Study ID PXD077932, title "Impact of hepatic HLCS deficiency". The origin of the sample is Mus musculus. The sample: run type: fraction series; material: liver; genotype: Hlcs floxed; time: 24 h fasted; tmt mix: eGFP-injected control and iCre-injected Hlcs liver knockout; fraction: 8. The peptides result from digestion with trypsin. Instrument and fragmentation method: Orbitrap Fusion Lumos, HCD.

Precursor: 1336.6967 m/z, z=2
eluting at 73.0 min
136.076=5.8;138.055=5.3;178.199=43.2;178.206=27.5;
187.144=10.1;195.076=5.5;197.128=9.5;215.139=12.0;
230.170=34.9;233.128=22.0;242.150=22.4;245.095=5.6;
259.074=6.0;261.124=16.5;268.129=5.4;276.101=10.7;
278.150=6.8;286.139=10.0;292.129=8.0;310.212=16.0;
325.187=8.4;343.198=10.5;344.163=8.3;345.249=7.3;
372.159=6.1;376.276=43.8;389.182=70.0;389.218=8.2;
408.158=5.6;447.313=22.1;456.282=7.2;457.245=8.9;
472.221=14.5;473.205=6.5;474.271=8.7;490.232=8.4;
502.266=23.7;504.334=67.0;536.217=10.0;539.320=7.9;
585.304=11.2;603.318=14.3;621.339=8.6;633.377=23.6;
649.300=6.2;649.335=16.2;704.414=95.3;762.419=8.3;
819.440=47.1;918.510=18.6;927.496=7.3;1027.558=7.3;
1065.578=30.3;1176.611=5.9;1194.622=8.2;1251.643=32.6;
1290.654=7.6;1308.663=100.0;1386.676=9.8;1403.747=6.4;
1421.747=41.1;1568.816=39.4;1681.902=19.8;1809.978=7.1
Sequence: LTLQM[+15.9949]PYQLFIGGEFVDAEGAK[+229.1629] (very high, 99%)
Theoretical neutral mass: 2671.3770 Da; Mass error: +0.7 ppm; Protein: Cytosolic 10-formyltetrahydrofolate dehydrogenase (Aldh1l1, Q8R0Y6); Residues: 416-437; Order not shown by the fragments: L1-T2, L3-Q4, P6-Q8
Fragment assignments:
ion	m/z
y11	1308.663
y5	704.414
int. LQM[+15.9949]	389.182
y3	504.334
y6	819.440
y1	376.276
b12	1421.747
y13	1568.816
intact tag	230.170
b10	1251.643
y8	1065.578
int. PYQL	502.266
y4	633.377
int. LQ	242.150
y2	447.313
int. PY-CO	233.128
y14	1681.902
y7	918.510
int. PY	261.124
int. PYQLF	649.335
b3-H2O	310.212
b5	603.318
b2	215.139
b5-H2O	585.304
int. QM[+15.9949]	276.101
int. TLQ	343.198
a2	187.144
int. VDA	286.139
int. QM[+15.9949]PY	536.217
b2-H2O	197.128
int. TLQ-H2O	325.187
int. TLQM[+15.9949]	490.232
int. PYQLFI	762.419
y9	1194.622
int. QLF	389.218
int. YQ	292.129
b5-CH4SO	539.320
y11-H2O	1290.654
b8-CH4SO	927.496
b4	456.282
b12-H2O	1403.747
y9-H2O	1176.611
Imm-Y	136.076
int. M[+15.9949]PY	408.158
int. M[+15.9949]P	245.095